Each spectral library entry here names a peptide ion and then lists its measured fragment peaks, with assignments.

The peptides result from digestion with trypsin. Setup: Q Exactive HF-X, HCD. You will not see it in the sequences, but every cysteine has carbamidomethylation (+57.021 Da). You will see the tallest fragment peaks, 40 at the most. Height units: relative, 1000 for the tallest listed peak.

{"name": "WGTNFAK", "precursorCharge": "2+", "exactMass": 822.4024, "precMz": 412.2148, "peaks": [[120.0828, 215, "immonium F"], [129.1042, 345, "y_1-H2O"], [130.0673, 116], [130.0883, 216, "y_1-NH3"], [132.0829, 259], [136.0778, 183], [144.0830, 136], [147.1150, 346, "y_1"], [157.1359, 178], [159.0941, 650, "immonium W"], [170.0626, 1000], [173.1312, 300], [175.1217, 87], [185.0945, 104], [201.1258, 70, "y_2-NH3"], [218.1533, 119, "y_2"], [227.0848, 91], [249.0746, 63], [266.1544, 109], [282.1852, 101], [283.1886, 218], [284.1649, 100], [289.1653, 68], [301.1910, 60], [311.1830, 70], [312.1586, 75], [313.1617, 171], [365.2218, 73, "y_3"], [394.2233, 112], [394.6971, 111], [403.7013, 424, "precursor-NH3^2+"], [442.1774, 108, "b_4-NH3"], [473.2995, 82], [475.3025, 95], [479.2672, 69, "y_4"], [580.3204, 109, "y_5"], [589.2544, 65, "b_5-NH3"], [621.3143, 85], [622.3139, 183], [637.3395, 542, "y_6"]]}
Estimated probability: 0.99

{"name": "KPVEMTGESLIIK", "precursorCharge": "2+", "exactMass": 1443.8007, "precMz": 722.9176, "peaks": [[120.0828, 799], [129.1044, 986, "y_1-H2O"], [130.0885, 368, "y_1-NH3"], [136.0778, 978], [147.1151, 1000, "y_1"], [169.1362, 328], [171.1156, 222], [173.1312, 241], [175.1213, 258], [197.1308, 289], [217.1404, 334], [226.1581, 269, "b_2"], [248.1642, 245], [249.1632, 904], [260.2010, 791, "y_2"], [261.1618, 491], [277.1591, 352], [288.2072, 303], [300.9448, 271], [307.2164, 283, "b_3-H2O"], [325.2278, 211, "b_3"], [349.2126, 540], [454.2796, 245], [462.3007, 229], [514.3077, 371], [658.8709, 355, "y_12^2+"], [674.3599, 211], [713.9109, 634, "precursor-H2O^2+"], [714.4108, 675, "precursor-NH3^2+"], [826.4485, 318], [860.5267, 299, "y_8"], [871.4509, 535], [916.4820, 213], [991.5634, 241, "y_9"], [1045.5295, 437], [1072.5496, 511, "b_10"], [1120.6067, 391, "y_10"], [1185.6324, 627, "b_11"], [1219.6818, 299, "y_11"], [1316.7234, 507, "y_12"]]}
Estimated probability: 0.99